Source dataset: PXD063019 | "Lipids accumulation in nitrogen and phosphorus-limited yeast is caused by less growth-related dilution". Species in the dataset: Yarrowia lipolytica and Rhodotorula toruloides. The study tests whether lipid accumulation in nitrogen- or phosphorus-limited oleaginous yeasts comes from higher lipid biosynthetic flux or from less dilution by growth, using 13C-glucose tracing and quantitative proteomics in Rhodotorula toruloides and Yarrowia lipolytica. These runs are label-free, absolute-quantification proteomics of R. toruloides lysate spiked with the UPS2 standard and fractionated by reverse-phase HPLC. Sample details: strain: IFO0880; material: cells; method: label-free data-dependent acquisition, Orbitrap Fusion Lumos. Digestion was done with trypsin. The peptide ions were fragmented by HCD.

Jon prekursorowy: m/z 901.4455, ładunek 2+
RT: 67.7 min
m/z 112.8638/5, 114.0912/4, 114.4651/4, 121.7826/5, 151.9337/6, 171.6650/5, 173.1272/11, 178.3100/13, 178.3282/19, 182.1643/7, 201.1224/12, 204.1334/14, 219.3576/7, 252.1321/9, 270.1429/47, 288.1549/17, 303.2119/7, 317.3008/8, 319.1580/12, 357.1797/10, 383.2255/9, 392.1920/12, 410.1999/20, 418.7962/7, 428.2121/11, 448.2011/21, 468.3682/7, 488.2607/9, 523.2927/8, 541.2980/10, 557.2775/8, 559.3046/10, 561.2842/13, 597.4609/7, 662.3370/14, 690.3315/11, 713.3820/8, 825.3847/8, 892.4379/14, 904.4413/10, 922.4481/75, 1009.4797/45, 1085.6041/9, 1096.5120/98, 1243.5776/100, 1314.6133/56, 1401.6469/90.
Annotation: {"173.1272": "a2", "201.1224": "b2", "204.1334": "y2", "270.1429": "b3-H2O", "288.1549": "b3", "319.1580": "y3", "383.2255": "b4-H2O", "448.2011": "y4", "541.2980": "b6-H2O", "559.3046": "b6", "561.2842": "y5", "662.3370": "y6", "892.4379": "precursor-H2O++", "904.4413": "y8-H2O", "922.4481": "y8", "1009.4797": "y9", "1096.5120": "y10", "1243.5776": "y11", "1314.6133": "y12", "1401.6469": "y13"}
Proposed sequence: LSSLSAFSSPYTIEDGK
Confidence in the match: high
Modifications: none; Error: -1.0 ppm; Intensity explained: 74%; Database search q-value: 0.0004; Organism: Rhodotorula toruloides